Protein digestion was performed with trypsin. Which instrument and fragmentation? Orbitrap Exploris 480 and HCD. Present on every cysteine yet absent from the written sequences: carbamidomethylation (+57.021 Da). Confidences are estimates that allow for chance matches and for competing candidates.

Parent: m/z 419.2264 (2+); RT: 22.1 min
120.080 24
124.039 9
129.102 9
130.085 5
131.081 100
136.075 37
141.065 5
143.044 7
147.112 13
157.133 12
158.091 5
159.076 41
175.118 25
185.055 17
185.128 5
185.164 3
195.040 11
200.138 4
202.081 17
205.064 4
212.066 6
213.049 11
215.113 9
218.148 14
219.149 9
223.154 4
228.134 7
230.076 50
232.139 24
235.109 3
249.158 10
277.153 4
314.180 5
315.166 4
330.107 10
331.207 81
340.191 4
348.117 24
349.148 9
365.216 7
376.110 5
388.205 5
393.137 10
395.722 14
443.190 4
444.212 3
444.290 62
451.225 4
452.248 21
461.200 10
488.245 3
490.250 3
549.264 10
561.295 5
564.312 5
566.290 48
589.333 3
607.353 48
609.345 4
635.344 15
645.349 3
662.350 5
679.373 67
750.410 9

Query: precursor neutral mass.
Evaluating 2 × (m/z − 1.00728) gives 836.438 Da.

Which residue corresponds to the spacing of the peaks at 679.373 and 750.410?
Observed difference: 71.037. Matching residue: alanine (A). Residue mass: 71.037.

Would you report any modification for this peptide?
No, none to report.

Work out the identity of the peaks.
147.112 y1+ | 218.148 y2+ | 365.216 y3+ | 452.248 y4+ | 566.290 y5+ | 679.373 y6+ | 340.191 y6++ | 750.410 y7+ | 159.076 b2+ | 129.102 y1-H2O+ | 130.085 y1-NH3+ | 200.138 y2-H2O+ | 549.264 y5-NH3+ | 662.350 y6-NH3+ | 141.065 b2-H2O+ | 131.081 a2+ | 315.166 LNS internal | 349.148 NSF internal | 120.080 imm F

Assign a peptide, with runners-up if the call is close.
SALNSFAK [99%]

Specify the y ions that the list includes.
y1, y2, y3, y4, y5, y6 and y7.

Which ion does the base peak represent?
The annotation at m/z 131.081 is a2+, which stands for the first 2 residues (SA), charge 1+, minus CO.

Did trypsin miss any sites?
Missed sites: 0.